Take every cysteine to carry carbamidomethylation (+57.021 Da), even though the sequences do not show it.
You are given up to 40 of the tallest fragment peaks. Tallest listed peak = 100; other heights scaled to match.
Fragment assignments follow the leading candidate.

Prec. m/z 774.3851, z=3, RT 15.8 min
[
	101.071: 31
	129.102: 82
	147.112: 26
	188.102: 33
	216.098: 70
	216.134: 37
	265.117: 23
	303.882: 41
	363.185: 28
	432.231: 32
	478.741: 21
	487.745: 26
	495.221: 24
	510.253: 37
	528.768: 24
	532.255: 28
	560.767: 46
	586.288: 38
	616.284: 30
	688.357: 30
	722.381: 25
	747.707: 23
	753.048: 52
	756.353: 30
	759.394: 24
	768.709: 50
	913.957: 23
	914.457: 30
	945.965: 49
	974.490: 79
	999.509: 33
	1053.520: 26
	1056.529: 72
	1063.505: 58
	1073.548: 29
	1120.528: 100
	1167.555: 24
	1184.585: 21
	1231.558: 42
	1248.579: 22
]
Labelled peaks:
  1120.53 y10
  129.10 y1-H2O
  974.49 b10
  1056.53 b11-NH3
  216.10 b2
  1063.51 y9
  753.05 parent-CH4SO 3+
  768.71 parent-NH3 3+
  945.97 y18 2+
  560.77 y10 2+
  1231.56 y11-NH3
  216.13 internal SK
  999.51 y9-CH4SO
  188.10 a2
  101.07 Q immonium
  616.28 y11-NH3 2+
  688.36 b7
  914.46 b18 2+ 13C
  1073.55 b11
  532.26 y9 2+
  487.75 b10 2+
  147.11 y1
  1053.52 y20 2+
  722.38 y6
  495.22 y4
  528.77 b11-NH3 2+
  913.96 b18 2+
  1248.58 y11
  478.74 b10-H2O 2+
  1184.59 b12-NH3
Best match: NTSKGTVTGQVQGPEDKVNSM(ox)K - 90%
Mods: oxidation on M21; Molecular formula: C94H161N29O37S; Matched intensity: 80%; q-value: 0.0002; Species: Homo sapiens; Neutral mass: 2320.133 Da; Stretches of unproven order: N1-T2, S3-K4, G5-V7, T8-Q10, P14-D16, K17-V18, N19-M21

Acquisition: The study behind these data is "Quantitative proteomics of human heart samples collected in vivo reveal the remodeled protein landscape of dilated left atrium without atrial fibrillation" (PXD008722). Source organism: Homo sapiens. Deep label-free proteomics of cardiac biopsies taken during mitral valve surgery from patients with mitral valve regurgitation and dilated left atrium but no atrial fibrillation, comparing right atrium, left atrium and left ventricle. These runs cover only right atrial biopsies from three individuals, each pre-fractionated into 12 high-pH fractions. Sample conditions: material: right atrium biopsy; clinical group: mitral valve regurgitation; fraction: 11. Digestion: trypsin. The peptide ions were fragmented by HCD; the mass spectrometer was Q Exactive.